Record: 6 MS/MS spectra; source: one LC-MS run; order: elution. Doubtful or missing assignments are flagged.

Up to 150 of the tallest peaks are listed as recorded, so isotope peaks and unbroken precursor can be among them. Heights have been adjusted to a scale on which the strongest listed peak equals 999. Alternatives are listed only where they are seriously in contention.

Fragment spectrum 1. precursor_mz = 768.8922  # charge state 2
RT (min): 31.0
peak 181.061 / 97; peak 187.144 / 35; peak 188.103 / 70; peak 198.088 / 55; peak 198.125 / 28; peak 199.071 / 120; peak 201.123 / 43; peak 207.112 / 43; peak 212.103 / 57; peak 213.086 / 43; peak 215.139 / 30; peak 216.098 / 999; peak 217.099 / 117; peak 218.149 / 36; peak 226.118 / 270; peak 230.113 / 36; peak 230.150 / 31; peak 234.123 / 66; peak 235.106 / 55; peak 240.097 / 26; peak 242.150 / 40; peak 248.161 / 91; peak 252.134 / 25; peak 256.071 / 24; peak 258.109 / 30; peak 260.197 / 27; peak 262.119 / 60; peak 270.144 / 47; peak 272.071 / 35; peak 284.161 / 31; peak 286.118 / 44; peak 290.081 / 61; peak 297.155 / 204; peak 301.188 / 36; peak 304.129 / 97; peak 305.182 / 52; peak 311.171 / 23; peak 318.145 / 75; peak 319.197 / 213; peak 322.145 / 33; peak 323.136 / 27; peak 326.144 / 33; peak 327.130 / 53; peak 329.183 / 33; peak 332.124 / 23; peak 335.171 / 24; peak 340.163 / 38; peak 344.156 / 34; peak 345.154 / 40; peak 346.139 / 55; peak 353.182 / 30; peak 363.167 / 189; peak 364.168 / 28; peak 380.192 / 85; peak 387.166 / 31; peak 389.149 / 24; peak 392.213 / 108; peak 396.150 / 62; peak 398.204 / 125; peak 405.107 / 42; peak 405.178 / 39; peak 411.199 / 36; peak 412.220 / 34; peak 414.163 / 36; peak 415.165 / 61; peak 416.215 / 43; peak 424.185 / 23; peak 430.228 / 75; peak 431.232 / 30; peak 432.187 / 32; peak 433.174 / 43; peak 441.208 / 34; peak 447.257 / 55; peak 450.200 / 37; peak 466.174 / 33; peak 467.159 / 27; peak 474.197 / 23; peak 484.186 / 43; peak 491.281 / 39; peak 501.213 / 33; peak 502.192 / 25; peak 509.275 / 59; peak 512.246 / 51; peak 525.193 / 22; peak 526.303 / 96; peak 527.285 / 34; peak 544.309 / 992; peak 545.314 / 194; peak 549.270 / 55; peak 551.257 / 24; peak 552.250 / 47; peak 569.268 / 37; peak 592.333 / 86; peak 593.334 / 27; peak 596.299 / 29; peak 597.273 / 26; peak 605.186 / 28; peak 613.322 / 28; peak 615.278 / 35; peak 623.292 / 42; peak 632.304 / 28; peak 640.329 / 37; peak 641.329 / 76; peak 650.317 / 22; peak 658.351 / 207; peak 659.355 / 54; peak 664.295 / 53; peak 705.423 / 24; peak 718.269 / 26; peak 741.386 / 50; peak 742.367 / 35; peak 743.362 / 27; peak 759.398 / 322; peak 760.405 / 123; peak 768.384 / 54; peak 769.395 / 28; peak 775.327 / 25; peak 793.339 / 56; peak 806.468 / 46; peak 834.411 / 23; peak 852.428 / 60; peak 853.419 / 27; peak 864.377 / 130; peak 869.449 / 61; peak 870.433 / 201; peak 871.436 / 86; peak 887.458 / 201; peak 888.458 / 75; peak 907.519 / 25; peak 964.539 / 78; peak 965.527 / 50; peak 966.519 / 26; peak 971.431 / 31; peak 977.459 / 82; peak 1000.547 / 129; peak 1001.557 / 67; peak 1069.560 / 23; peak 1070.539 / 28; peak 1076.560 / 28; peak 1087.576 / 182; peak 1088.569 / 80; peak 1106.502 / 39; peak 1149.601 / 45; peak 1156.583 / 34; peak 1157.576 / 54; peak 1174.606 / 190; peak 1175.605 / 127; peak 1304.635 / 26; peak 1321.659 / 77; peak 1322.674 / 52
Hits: no peptide assigned

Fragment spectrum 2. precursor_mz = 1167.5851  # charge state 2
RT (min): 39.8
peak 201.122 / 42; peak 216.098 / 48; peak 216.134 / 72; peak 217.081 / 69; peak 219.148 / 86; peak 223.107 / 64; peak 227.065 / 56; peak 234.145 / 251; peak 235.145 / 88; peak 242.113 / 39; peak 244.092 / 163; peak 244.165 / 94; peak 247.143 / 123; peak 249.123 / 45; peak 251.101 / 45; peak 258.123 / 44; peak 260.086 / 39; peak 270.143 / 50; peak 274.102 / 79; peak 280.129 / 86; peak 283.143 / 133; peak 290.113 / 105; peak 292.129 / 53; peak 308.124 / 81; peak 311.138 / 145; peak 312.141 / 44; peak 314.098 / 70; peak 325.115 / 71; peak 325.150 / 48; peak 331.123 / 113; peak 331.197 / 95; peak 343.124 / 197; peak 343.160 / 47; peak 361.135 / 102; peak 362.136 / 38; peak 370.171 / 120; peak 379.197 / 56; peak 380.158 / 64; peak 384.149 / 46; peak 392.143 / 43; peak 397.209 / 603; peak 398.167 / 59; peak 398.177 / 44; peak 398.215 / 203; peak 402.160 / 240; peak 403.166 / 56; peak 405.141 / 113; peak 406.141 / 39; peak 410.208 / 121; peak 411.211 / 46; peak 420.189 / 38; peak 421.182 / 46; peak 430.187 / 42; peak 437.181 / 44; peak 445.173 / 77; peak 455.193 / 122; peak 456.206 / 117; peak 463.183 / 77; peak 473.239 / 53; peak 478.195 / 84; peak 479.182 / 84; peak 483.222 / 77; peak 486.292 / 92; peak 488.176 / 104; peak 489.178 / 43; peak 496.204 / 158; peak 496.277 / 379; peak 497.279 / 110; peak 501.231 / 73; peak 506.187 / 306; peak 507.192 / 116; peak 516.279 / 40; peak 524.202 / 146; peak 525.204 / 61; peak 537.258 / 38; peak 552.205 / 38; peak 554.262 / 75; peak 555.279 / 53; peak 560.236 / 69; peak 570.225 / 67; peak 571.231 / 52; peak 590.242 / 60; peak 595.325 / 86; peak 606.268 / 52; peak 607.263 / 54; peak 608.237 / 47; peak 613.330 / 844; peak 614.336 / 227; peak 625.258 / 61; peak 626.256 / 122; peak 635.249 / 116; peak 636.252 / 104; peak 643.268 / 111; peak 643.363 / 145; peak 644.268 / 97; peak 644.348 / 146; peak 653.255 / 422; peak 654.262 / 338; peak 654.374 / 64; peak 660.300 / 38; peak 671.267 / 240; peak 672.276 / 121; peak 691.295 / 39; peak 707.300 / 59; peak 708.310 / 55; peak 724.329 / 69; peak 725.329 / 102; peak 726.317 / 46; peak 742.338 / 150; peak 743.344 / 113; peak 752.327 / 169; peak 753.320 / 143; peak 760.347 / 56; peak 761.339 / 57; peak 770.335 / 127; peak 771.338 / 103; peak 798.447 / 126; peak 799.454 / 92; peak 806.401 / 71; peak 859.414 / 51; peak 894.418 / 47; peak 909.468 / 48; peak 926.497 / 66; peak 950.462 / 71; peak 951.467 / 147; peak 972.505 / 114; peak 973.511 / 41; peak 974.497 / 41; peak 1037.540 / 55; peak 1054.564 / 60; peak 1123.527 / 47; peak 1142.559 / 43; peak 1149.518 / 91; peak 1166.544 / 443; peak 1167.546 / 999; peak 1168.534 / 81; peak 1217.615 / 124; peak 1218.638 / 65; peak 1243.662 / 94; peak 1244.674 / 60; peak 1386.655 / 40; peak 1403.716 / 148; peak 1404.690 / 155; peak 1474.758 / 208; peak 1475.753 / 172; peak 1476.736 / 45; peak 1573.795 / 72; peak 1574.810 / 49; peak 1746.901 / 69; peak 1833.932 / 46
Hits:
#1 ASQDVSTAVAWYQQK(cm)PGQSPK (40%)
Fragment annotation: y2 = 244.165, y3 = 331.197, y5 = 516.279, y6 = 613.330, y11 = 1404.690, b4 = 402.160, b5 = 501.231, b8 = 760.347, b9 = 859.414, y6-H2O = 595.325, y9-H2O = 1037.540, b4-H2O = 384.149, b5-H2O = 483.222, b8-H2O = 742.338, b4 13C = 403.166, y6 13C = 614.336, b8-H2O 13C = 743.344

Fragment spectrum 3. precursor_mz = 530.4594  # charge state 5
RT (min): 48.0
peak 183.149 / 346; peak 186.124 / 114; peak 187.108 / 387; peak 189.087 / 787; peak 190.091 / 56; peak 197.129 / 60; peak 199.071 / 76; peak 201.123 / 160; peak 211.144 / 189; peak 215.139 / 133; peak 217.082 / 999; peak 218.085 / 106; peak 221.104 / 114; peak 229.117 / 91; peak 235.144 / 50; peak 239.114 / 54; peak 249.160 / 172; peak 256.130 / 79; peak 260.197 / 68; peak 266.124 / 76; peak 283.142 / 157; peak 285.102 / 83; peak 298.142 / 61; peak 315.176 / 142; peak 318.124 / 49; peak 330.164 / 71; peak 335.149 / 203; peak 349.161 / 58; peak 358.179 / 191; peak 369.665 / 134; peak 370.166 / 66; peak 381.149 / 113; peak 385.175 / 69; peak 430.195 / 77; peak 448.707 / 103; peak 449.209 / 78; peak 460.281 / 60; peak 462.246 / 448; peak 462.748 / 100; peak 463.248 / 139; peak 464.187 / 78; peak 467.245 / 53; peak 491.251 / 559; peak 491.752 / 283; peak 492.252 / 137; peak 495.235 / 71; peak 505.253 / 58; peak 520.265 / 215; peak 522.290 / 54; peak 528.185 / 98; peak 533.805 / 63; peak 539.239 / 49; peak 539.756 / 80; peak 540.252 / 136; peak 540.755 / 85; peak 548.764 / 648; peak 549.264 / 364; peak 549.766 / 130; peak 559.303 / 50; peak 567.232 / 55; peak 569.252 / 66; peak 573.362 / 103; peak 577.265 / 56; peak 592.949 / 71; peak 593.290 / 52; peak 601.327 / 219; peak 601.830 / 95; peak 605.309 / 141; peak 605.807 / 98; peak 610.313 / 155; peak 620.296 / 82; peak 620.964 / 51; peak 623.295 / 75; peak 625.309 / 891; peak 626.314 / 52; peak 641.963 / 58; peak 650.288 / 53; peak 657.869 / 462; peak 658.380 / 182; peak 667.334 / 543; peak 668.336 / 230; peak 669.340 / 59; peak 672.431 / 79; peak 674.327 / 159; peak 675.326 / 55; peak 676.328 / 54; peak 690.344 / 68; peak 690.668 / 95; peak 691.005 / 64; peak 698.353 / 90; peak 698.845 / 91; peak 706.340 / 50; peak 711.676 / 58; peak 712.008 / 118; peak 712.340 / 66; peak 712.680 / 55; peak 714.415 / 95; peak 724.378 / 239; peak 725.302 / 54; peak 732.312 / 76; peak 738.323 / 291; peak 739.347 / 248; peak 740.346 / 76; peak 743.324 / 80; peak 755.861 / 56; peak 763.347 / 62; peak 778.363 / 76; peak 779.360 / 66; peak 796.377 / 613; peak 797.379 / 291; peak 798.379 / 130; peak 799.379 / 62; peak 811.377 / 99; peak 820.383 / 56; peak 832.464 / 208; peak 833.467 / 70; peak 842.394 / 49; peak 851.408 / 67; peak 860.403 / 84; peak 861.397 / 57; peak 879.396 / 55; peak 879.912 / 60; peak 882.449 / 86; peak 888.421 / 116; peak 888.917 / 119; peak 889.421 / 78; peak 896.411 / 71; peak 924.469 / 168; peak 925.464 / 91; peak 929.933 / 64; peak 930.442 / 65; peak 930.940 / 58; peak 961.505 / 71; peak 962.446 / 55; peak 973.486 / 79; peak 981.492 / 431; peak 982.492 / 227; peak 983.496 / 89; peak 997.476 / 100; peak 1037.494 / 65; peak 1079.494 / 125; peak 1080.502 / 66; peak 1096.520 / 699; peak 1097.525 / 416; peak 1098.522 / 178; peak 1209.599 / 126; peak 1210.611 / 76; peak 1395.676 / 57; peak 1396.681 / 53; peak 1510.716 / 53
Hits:
#1 SVSELPIM(ox)HQDWLNGK(cm)EFKC(cam)R (50%)
Fragment annotation: y2 = 335.149, y4 = 610.313, y5 = 739.347, y8 = 1096.520, y8++ = 548.764, y9 = 1209.599, y9++ = 605.309, y10 = 1395.676, y10++ = 698.353, y11 = 1510.716, y11++ = 755.861, y13++ = 888.421, y16+++ = 711.676, b2 = 187.108, y2-NH3 = 318.124, y8-NH3 = 1079.494, y8-H2O++ = 539.756, y8-NH3++ = 540.252, y12-NH3++ = 811.377, y13-NH3++ = 879.912, b3-H2O = 256.130, b4-H2O = 385.175, int. SEL = 330.164, int. PIM(ox) = 358.179, int. HQD = 381.149, int. PIM(ox)H = 495.235, int. M(ox)HQD = 528.185, int. HQDW = 567.232, int. PIM(ox)HQ = 623.295, int. PIM(ox)HQD = 738.323, y8-NH3++ 13C = 540.755, y8++ 13C = 549.264, y8++ 13C2 = 549.766, y9++ 13C = 605.807, y16+++ 13C = 712.008, y16+++ 13C2 = 712.340, y16+++ 13C3 = 712.680, y5 13C = 740.346, y13++ 13C = 888.917, y13++ 13C2 = 889.421, y8-NH3 13C = 1080.502, y8 13C = 1097.525, y8 13C2 = 1098.522, y9 13C = 1210.611, y10 13C = 1396.681

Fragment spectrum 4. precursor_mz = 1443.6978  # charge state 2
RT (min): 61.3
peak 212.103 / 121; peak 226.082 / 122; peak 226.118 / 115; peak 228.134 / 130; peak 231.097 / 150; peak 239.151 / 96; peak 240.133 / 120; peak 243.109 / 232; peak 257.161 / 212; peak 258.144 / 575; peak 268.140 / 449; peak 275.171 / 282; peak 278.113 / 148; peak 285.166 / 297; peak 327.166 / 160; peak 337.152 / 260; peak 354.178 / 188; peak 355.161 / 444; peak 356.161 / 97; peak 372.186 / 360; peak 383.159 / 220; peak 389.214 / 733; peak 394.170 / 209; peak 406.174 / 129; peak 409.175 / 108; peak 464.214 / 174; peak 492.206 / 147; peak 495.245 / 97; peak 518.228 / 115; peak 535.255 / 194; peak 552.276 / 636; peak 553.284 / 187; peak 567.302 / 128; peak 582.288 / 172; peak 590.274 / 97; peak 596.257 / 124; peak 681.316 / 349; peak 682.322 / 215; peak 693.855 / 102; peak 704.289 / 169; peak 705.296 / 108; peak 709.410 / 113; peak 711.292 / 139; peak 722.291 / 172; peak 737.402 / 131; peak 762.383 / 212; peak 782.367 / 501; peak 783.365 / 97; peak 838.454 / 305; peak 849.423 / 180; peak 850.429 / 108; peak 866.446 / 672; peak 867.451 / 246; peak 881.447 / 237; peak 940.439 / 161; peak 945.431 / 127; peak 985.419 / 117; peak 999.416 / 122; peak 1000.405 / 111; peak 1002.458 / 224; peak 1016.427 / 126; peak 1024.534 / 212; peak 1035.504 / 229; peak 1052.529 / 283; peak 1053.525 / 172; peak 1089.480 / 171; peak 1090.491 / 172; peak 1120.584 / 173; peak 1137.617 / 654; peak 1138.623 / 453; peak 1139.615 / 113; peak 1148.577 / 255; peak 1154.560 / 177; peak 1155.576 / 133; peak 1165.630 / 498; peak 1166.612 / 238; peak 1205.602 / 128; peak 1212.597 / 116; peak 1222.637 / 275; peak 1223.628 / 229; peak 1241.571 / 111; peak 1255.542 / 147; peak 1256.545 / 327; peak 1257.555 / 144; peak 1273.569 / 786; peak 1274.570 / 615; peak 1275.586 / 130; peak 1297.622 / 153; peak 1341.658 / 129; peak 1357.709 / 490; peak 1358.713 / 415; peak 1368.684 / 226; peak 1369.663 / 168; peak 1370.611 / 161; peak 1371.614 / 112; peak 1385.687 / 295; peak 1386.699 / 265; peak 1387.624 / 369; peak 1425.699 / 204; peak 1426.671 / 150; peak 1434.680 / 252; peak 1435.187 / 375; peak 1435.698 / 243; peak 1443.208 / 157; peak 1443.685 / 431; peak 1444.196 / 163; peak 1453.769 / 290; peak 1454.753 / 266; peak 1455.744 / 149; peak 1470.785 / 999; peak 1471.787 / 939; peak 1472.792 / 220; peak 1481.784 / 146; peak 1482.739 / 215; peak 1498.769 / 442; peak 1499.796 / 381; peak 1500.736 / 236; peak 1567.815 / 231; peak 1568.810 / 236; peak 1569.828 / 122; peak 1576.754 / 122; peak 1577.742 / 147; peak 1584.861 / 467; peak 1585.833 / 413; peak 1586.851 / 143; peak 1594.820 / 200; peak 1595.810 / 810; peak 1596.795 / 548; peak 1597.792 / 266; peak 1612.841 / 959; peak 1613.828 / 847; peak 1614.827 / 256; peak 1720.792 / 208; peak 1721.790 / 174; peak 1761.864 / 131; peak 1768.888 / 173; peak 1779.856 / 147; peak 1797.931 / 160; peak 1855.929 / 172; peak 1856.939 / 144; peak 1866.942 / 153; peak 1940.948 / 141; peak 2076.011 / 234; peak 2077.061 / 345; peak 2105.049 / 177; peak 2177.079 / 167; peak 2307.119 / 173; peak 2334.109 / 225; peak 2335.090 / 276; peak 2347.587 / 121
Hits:
#1 QRPGQGLEWIGWIFPGSGSTYYTER selected as M+1 (85%)
Fragment annotation: y15 = 1720.792, b2 = 285.166, b5 = 567.302, b7 = 737.402, b8 = 866.446, b9 = 1052.529, b10 = 1165.630, b11 = 1222.637, b2-NH3 = 268.140, b8-NH3 = 849.423, b9-NH3 = 1035.504, b10-NH3 = 1148.577, b11-NH3 = 1205.602, a7 = 709.410, a8 = 838.454, a9 = 1024.534, a10 = 1137.617, precursor-NH3++ = 1434.680, precursor++ = 1443.208, b8-NH3 13C = 850.429, b8 13C = 867.451, b9 13C = 1053.525, a10 13C = 1138.623, precursor-NH3++ 13C = 1435.187, precursor-NH3++ 13C2 = 1435.698, y15 13C = 1721.790

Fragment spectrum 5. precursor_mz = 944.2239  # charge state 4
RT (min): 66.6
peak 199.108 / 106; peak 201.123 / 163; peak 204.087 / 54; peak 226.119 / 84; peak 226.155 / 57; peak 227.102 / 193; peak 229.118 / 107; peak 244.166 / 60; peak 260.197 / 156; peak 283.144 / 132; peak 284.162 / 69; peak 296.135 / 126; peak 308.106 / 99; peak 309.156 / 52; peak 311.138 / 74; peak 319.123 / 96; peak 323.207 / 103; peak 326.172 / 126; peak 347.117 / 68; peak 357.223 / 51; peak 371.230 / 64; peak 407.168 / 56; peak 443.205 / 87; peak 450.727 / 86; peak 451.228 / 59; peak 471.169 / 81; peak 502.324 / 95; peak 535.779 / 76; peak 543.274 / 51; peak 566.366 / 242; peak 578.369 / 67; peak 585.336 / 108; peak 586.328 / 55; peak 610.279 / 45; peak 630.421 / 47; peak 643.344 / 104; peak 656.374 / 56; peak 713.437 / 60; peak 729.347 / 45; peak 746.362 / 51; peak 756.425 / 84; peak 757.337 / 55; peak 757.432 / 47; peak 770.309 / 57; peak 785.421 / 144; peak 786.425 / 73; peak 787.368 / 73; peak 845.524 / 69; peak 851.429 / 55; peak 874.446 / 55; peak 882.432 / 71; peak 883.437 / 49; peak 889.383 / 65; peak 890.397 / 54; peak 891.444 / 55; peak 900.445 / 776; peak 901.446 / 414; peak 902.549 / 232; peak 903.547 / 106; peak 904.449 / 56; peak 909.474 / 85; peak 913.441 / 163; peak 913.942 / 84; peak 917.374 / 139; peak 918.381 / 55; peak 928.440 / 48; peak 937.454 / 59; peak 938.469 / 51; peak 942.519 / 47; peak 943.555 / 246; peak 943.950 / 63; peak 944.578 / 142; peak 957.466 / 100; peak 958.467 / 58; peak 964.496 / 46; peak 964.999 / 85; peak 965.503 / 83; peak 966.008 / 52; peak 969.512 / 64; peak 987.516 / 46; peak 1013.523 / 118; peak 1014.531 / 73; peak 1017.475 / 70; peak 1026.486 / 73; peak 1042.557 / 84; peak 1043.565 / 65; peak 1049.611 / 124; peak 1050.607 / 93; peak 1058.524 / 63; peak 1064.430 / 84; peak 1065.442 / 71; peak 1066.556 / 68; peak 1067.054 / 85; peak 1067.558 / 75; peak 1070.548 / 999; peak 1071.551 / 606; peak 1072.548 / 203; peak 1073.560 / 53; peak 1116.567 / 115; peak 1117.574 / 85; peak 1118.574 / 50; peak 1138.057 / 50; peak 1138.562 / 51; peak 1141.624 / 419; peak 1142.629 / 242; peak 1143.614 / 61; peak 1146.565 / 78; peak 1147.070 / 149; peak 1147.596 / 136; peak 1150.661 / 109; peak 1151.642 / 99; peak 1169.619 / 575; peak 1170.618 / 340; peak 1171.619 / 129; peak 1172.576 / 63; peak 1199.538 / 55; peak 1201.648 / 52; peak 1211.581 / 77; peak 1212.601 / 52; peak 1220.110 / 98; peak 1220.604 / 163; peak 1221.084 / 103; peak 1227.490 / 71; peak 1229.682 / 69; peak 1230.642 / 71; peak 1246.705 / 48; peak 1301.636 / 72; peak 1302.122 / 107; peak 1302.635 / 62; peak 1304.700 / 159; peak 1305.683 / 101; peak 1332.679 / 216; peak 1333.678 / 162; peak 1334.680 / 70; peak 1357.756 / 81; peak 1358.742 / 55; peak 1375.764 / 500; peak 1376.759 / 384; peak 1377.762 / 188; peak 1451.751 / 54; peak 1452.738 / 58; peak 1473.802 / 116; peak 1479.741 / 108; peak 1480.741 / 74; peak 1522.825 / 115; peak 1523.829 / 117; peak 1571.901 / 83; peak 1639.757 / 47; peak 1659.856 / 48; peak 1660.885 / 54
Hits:
#1 ISRMEAEDLGIYFC(cam)SQTTHVPWTFGGGTKLEIK selected as M+2 (75%)
Fragment annotation: y2 = 260.197, y4 = 502.324, y5 = 630.421, y8 = 845.524, y9 = 902.549, y10 = 1049.611, y11 = 1150.661, b2 = 201.123, b3 = 357.223, b5++ = 309.156, b24+++ = 957.466, y3-H2O = 371.230, y9 13C = 903.547, y10 13C = 1050.607

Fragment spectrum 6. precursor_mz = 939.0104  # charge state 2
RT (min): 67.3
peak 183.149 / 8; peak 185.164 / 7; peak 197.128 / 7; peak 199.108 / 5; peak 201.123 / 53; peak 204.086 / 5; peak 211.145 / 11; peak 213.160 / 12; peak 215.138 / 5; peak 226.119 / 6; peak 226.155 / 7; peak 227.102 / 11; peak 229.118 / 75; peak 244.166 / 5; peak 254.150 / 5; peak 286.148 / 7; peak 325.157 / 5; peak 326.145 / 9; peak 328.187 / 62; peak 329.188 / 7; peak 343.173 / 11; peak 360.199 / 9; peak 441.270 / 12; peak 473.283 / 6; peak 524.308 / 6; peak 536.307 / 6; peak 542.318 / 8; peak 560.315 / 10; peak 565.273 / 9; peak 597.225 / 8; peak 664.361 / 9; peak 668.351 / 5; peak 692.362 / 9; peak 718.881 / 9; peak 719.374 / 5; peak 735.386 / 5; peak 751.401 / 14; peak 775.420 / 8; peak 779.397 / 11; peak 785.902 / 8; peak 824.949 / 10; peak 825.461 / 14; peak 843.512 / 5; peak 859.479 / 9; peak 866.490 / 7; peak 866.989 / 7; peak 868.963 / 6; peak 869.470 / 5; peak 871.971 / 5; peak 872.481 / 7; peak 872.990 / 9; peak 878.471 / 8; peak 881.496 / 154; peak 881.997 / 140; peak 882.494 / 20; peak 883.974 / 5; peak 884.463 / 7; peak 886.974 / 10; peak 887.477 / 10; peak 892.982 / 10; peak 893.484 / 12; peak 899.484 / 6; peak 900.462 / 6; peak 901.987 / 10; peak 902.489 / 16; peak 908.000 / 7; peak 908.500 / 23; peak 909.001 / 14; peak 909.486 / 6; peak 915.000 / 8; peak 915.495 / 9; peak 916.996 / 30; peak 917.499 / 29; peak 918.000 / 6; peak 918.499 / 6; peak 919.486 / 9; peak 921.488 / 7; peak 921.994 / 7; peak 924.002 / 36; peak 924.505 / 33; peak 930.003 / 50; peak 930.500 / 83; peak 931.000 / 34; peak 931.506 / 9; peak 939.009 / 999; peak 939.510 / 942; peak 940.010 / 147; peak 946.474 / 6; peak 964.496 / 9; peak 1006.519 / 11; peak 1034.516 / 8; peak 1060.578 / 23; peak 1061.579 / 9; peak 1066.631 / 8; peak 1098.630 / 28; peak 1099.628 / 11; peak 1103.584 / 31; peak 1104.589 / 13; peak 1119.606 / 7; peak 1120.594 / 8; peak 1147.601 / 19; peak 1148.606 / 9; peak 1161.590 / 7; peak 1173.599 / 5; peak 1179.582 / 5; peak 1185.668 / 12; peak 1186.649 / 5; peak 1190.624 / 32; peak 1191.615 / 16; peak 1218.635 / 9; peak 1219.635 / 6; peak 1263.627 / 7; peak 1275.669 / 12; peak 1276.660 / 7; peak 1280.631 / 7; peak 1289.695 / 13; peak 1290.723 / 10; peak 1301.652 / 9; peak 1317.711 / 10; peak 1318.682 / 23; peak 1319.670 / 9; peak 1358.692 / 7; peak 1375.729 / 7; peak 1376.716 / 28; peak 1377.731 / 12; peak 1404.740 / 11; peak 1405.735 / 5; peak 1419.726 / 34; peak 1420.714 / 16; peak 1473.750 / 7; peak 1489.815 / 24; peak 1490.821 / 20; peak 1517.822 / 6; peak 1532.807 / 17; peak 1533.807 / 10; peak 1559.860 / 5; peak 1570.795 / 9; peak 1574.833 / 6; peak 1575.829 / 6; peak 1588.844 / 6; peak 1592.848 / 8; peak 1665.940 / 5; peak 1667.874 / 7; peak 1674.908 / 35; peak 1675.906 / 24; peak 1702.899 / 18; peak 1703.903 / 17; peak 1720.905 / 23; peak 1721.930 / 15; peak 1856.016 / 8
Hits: unassigned

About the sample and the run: Cleavage enzyme: trypsin. The mass spectrometer used was Q Exactive, with HCD as the fragmentation method.